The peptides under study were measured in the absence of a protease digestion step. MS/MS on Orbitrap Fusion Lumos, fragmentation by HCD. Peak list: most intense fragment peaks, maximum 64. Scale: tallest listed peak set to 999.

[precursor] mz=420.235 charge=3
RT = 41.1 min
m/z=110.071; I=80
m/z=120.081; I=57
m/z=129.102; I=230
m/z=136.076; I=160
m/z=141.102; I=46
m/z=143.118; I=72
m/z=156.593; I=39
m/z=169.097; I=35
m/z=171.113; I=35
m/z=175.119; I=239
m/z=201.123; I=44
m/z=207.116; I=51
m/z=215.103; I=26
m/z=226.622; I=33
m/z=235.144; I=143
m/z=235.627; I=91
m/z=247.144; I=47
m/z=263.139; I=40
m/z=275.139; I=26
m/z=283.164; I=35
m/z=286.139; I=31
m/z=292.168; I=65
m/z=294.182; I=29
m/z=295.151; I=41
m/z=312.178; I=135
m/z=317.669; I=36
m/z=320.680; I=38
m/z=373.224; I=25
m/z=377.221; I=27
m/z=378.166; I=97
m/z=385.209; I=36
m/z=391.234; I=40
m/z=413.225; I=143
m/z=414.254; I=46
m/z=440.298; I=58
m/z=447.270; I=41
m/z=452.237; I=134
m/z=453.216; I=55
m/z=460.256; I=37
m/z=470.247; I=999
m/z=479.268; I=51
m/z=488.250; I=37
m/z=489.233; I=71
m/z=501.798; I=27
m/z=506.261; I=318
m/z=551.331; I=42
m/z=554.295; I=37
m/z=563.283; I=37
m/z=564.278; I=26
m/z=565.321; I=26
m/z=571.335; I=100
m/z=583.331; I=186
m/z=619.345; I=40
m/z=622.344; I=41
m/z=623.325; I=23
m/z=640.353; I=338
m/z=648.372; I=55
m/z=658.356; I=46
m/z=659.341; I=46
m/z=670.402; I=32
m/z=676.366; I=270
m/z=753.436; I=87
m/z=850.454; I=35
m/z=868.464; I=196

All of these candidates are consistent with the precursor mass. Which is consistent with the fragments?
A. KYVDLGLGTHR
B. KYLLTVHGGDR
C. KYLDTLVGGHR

A, KYVDLGLGTHR. b and y ions that find a matching peak: 18 for A, 2 for B and 4 for C.

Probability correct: 99%
Peak identities: 110.071 -> imm. H | 136.076 -> imm. Y | 143.118 -> int LG-CO | 156.593 -> y2(2+) | 171.113 -> int LG | 175.119 -> y1 | 207.116 -> y3(2+) | 215.103 -> int VD | 226.622 -> y4-H2O(2+) | 235.144 -> int YV-CO | 235.627 -> y4(2+) | 263.139 -> int YV | 275.139 -> b2-NH3 | 283.164 -> y5-H2O(2+) | 286.139 -> int DLG | 292.168 -> b2 | 295.151 -> y2-NH3 | 312.178 -> y2 | 320.680 -> y6(2+) | 373.224 -> b3-H2O | 377.221 -> y7(2+) | 378.166 -> int YVD | 385.209 -> int VDLG | 391.234 -> b3 | 413.225 -> y3 | 452.237 -> y4-H2O | 453.216 -> y4-NH3 | 470.247 -> y4 | 488.250 -> b4-H2O | 489.233 -> b4-NH3 | 506.261 -> b4 | 565.321 -> y5-H2O | 583.331 -> y5 | 619.345 -> b5 | 622.344 -> y6-H2O | 623.325 -> y6-NH3 | 640.353 -> y6 | 648.372 -> a6 | 658.356 -> b6-H2O | 659.341 -> b6-NH3 | 676.366 -> b6 | 753.436 -> y7 | 850.454 -> y8-H2O | 868.464 -> y8